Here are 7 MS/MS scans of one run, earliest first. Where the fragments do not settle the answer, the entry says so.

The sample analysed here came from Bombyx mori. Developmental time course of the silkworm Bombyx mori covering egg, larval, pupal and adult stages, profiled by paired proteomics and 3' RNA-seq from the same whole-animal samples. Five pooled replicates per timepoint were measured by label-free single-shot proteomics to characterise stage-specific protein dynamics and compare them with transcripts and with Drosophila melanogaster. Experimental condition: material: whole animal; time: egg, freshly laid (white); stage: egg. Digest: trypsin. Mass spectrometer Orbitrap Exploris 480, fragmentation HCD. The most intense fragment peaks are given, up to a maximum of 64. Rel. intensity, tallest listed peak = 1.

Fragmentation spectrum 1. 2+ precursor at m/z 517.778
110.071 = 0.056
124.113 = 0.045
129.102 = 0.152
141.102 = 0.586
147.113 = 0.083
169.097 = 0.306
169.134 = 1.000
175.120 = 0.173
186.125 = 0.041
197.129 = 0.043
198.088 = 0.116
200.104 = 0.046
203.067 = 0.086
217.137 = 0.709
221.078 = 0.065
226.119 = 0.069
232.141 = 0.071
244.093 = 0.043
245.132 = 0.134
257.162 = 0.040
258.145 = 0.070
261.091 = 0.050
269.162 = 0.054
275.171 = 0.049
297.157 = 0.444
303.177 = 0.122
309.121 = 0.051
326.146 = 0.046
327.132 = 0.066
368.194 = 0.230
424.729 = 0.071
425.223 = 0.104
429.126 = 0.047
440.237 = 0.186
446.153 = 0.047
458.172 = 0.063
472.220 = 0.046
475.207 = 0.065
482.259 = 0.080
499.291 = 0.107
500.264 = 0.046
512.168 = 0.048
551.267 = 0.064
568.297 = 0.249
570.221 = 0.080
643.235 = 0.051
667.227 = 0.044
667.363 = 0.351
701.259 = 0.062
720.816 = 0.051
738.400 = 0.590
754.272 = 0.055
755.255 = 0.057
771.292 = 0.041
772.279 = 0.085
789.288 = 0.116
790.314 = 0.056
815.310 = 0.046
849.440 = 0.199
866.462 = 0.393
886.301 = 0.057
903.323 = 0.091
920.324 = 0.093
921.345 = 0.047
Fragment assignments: 175.120 y1 +R, 303.177 y3 +GA, 440.237 y4 +H, 568.297 y5 +Q, 667.363 y6 +V, 738.400 y7 +A, 866.462 y8 +Q, 169.097 b2 +[Delta:H(2)C(2)]-AA, 297.157 b3 +Q, 368.194 b4 +A, 551.267 y5-NH3, 849.440 y8-NH3, 425.223 y8-NH3^2, 141.102 a2, 269.162 a3, 200.104 int(AQ), 110.071 immonium H
Match: [Delta:H(2)C(2)]-AAQAVQHGAR (more likely than not)

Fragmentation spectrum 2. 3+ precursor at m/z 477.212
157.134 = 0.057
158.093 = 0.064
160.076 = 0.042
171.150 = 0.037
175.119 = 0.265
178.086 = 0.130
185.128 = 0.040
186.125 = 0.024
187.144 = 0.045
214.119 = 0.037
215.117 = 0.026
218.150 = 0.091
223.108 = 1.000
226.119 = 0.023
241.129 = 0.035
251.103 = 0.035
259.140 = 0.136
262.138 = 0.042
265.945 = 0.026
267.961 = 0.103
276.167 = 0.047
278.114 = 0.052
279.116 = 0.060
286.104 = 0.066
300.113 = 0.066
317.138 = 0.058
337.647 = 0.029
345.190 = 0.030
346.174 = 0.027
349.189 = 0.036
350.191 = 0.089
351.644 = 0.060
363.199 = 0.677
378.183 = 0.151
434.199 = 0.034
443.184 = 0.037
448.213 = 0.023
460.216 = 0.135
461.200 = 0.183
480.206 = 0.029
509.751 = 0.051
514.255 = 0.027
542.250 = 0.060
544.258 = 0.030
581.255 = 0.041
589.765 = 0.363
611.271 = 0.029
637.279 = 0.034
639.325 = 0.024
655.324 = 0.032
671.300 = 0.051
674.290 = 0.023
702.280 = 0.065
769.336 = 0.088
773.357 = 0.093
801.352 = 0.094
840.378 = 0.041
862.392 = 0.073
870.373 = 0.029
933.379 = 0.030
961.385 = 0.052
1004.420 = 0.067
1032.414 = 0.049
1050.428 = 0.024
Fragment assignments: 218.150 y2 +AK, 378.183 y3 +C[Carbamidomethyl], 637.279 y5 +C[Carbamidomethyl]V, 862.392 y7 +PQ, 509.751 y8^2 +R, 589.765 y9^2 +C[Carbamidomethyl], 671.300 y10^2 +Y, 251.103 b2 +SY, 581.255 y9-NH3^2, 223.108 a2, 480.206 int(YC[Carbamidomethyl]R), 542.250 int(C[Carbamidomethyl]RPQ)
Match: SYC[Carbamidomethyl]RPQC[Carbamidomethyl]VC[Carbamidomethyl]AK isolated at M+1 (almost certain)
Matched intensity: 35% | Bonds covered: 7 of 10 | Stretches of unproven order: P5-Q6, C7-V8, A10-K11

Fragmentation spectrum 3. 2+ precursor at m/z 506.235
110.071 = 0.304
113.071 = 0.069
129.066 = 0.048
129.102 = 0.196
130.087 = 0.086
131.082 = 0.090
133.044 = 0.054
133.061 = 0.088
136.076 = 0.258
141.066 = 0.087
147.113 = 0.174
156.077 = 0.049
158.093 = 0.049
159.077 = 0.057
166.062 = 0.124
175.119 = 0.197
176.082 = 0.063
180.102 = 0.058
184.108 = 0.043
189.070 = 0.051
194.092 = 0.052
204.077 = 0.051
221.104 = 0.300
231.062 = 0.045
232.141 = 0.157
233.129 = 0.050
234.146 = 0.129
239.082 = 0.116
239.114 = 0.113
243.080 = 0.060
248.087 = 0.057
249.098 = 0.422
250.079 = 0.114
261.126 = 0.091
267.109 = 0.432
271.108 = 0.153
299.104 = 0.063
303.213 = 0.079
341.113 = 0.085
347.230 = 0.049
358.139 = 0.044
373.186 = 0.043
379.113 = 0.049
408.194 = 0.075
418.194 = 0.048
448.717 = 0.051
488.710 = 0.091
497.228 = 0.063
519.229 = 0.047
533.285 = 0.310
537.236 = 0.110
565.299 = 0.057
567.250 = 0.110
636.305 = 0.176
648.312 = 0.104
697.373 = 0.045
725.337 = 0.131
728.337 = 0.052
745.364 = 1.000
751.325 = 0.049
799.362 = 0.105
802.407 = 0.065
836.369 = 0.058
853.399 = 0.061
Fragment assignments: 147.113 y1 +K, 408.194 y3 +C[Carbamidomethyl]T, 537.236 y4 +E, 636.305 y5 +V, 799.362 y6 +Y, 448.717 y7^2 +P, 129.102 y1-H2O, 130.087 y1-NH3, 519.229 y4-H2O, 194.092 b2-H2O, 358.139 b3-NH3, 184.108 a2, 497.228 prec-NH3^2, 133.044 immonium C(cam), 136.076 immonium Y
Match: NPYVEC[Carbamidomethyl]TK isolated at M+1 (highly likely)
Matched intensity: 20% | Bonds covered: 6 of 7 | Stretches of unproven order: C6-T7

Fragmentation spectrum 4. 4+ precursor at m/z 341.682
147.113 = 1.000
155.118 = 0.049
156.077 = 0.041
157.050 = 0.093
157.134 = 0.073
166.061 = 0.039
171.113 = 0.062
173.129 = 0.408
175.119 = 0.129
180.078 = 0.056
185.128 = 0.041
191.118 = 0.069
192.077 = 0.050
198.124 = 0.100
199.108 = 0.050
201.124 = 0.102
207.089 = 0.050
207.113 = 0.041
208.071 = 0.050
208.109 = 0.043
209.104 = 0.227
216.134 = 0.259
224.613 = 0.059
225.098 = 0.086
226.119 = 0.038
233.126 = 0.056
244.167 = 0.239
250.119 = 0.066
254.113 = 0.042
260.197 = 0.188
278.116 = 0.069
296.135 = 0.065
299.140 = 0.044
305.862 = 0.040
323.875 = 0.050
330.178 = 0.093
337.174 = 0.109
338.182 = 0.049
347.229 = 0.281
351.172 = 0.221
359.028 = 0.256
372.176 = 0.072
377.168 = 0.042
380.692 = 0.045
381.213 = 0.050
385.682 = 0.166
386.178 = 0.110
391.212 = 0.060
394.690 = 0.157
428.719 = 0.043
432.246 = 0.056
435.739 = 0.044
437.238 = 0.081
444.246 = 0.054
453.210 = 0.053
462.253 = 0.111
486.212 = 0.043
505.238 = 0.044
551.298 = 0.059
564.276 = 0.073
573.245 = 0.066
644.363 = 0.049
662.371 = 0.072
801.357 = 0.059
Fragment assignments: 147.113 y1 +K, 260.197 y2 +I, 347.229 y3 +S, 462.253 y4 +D, 662.371 y6 +SL, 435.739 y8^2 +AH, 216.134 b2 +SK, 330.178 b3 +N, 564.276 b5 +YA, 351.172 b6^2 +H, 394.690 b7^2 +S, 444.246 y4-H2O, 644.363 y6-H2O, 391.212 y7-H2O^2, 198.124 b2-H2O, 199.108 b2-NH3, 385.682 b7-H2O^2, 386.178 b7-NH3^2, 337.174 prec-NH3^4, 173.129 int(SL-CO), 201.124 int(SL), 207.089 int(HS-H2O), 209.104 int(AH), 225.098 int(HS), 250.119 int(NY-CO), 278.116 int(NY), 296.135 int(AHS), 338.182 int(HSL), 453.210 int(HSLD), 486.212 int(NYAH)
Match: SKNYAHSLDSIK isolated at M+1 (almost certain)
Matched intensity: 66% | Bonds covered: 10 of 11 | Stretches of unproven order: S1-K2

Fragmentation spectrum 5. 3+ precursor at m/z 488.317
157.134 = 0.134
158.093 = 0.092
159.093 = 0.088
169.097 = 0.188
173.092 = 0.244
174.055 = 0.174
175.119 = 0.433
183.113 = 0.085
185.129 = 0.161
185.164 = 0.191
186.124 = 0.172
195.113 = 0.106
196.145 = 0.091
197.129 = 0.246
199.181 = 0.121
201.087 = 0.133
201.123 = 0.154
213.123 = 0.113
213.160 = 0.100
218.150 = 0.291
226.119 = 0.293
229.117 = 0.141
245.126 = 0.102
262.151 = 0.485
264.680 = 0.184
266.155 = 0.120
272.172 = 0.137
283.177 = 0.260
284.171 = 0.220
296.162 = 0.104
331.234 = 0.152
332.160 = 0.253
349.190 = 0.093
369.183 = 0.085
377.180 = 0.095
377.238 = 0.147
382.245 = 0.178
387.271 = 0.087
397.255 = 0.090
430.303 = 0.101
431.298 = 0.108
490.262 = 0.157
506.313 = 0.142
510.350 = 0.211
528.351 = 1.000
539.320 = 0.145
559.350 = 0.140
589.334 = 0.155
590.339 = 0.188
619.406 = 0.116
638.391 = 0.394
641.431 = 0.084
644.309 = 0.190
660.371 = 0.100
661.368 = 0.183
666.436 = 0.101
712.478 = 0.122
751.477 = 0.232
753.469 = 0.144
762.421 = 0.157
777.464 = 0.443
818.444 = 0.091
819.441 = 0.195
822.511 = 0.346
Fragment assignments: 431.298 y3 +K[Carbamidomethyl]VK, 528.351 y4 +P, 264.680 y4^2, 641.431 y5 +I, 712.478 y6 +A, 619.406 y11^2, 539.320 b5, 638.391 b6 +V, 751.477 b7 +L, 822.511 b8 +A, 382.245 int(PK[Carbamidomethyl]V)
Match: KPIEAVLAIPK[Carbamidomethyl]VK (more likely than not); else KPIEAVLAIPKVK[Carbamidomethyl] (less likely)

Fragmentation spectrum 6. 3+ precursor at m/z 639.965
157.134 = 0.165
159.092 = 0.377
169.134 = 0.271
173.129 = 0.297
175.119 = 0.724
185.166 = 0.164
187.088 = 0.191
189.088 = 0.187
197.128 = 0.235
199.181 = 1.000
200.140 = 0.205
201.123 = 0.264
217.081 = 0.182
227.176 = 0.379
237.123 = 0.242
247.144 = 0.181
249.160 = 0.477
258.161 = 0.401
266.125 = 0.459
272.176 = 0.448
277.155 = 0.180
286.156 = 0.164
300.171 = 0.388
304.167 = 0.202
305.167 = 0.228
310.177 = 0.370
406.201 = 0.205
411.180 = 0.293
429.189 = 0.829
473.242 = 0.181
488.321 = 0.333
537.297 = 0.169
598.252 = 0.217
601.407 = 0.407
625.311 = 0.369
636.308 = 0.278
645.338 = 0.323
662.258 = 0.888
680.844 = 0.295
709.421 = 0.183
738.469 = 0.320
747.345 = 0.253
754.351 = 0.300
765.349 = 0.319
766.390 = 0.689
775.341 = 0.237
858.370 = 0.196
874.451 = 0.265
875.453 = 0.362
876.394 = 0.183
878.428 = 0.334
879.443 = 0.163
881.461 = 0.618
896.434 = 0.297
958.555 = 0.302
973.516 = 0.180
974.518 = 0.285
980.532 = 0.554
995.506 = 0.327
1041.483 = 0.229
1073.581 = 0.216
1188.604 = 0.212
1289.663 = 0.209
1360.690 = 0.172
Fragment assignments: 310.177 y2 +YK, 473.242 y3 +Y, 237.123 y3^2, 636.308 y4 +Y, 765.349 y5 +E, 878.428 y6 +I, 1041.483 y7 +Y, 662.258 b5, 775.341 b6 +I, 876.394 b7 +T, 747.345 y5-H2O, 858.370 b7-H2O
Match: M[Oxidation]RDENITYIEYYYK isolated at M+1 (almost certain)
Matched intensity: 18% | Bonds covered: 8 of 13 | Stretches of unproven order: M1-N5, Y13-K14

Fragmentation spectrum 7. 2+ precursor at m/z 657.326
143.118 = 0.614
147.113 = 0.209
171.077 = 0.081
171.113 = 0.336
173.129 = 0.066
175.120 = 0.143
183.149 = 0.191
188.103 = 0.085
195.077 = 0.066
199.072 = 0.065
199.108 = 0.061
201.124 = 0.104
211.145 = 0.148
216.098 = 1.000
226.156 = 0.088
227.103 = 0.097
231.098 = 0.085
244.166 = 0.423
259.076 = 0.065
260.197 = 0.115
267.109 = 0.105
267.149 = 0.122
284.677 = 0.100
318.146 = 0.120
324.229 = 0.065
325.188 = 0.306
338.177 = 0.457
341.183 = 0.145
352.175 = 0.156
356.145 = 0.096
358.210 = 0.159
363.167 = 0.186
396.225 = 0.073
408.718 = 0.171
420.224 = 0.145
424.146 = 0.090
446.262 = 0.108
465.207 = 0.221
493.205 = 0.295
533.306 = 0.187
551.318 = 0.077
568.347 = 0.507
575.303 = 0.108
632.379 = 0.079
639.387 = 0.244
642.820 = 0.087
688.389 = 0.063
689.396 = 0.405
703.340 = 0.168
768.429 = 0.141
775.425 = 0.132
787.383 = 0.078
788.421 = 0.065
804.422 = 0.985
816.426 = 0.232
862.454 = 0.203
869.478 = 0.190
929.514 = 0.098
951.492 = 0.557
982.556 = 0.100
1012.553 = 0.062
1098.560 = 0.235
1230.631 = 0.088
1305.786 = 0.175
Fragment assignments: 175.120 y1 +R, 420.224 y4 +SAS, 533.306 y5 +I, 632.379 y6 +V, 689.396 y7 +G, 804.422 y8 +N[Deamidated], 951.492 y9 +F, 1098.560 y10 +F, 216.098 b2 +TN, 363.167 b3 +F, 199.072 b2-NH3, 493.205 b4-NH3, 188.103 a2
Match: TNFFN[Deamidated]GVISASR (almost certain)
Matched intensity: 35% | Bonds covered: 8 of 11 | Stretches of unproven order: T1-N2, S9-S11